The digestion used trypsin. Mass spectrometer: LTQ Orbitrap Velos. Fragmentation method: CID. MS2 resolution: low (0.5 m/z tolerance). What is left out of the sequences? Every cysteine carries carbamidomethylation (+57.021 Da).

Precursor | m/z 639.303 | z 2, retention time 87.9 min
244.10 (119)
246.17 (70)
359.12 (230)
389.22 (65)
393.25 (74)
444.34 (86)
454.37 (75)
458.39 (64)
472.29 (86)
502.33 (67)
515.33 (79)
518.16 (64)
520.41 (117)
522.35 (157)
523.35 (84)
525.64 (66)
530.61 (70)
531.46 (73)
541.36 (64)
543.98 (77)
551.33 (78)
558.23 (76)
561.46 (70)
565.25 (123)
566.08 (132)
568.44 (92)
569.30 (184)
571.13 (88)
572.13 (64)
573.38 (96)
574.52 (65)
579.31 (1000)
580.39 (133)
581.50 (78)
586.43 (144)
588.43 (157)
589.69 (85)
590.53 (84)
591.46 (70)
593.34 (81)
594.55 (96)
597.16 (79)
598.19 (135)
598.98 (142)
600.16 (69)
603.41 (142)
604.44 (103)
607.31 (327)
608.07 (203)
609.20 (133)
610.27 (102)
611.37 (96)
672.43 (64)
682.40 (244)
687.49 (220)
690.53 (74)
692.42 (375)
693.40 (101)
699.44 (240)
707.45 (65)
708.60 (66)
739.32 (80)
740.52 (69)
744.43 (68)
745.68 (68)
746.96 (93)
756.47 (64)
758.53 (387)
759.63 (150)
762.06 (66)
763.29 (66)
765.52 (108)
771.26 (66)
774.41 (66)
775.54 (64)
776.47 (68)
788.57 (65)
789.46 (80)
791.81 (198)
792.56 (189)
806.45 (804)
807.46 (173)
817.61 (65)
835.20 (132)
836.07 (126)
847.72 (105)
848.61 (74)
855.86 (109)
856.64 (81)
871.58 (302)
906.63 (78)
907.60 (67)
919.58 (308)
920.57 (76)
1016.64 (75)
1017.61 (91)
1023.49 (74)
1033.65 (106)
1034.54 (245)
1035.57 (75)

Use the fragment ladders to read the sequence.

Charge 2+ and m/z 639.303 put the neutral mass of the precursor at 1276.591 Da.

From the C-terminus, the y series, with water plus one proton (19.018) as its origin:
y2 246.17: +227.15 = tentatively A + R, or K/Q + V, or L/I + N, order unknown
y3 393.25: +147.08 = tentatively F, or M(+15.99)
y4 522.35: +129.10 = E
y5 579.31: +56.96 = G
y6 692.42: +113.11 = L/I
y7 806.45: +114.03 = N
y8 919.58: +113.13 = L/I
y9 1034.54: +114.96 = D
Delta (MH+ - last y): 243.06 = tentatively D + K/Q, or E + N, or G + W, or R + S, order unknown

b series, read from the N-terminus, beginning at a proton (1.007):
b2 244.10: +243.09 = tentatively D + K/Q, or E + N, or G + W, or R + S, order unknown
b3 359.12: +115.02 = D
b4 472.29: +113.17 = L/I
b5 586.43: +114.14 = N
b6 699.44: +113.01 = L/I
b7 756.47: +57.03 = G

What the steps support is <gap 243.09>DLNLGE<gap 147.08><gap 227.15>; they leave the rest open. Any L could be I.

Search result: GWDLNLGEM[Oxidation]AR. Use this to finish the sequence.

243.09: GW, 243.101 by calculation
147.08: M[Oxidation], 147.035 by calculation
227.15: AR, 227.138 by calculation
Calculated mass 1276.587 Da; observed 1276.591 Da.

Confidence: confident, 99%
Peak labels: 244.10 (b2), 246.17 (y2), 359.12 (b3), 393.25 (y3), 444.34 (a4), 454.37 (b4-H2O), 472.29 (b4), 522.35 (y4), 569.30 (b5-NH3), 579.31 (y5), 580.39 (y5 iso1), 586.43 (b5), 682.40 (b6-NH3), 692.42 (y6), 693.40 (y6 iso1), 699.44 (b6), 756.47 (b7), 789.46 (y7-NH3), 806.45 (y7), 807.46 (y7 iso1), 919.58 (y8), 920.57 (y8 iso1), 1016.64 (y9-H2O), 1034.54 (y9), 1035.57 (y9 iso1)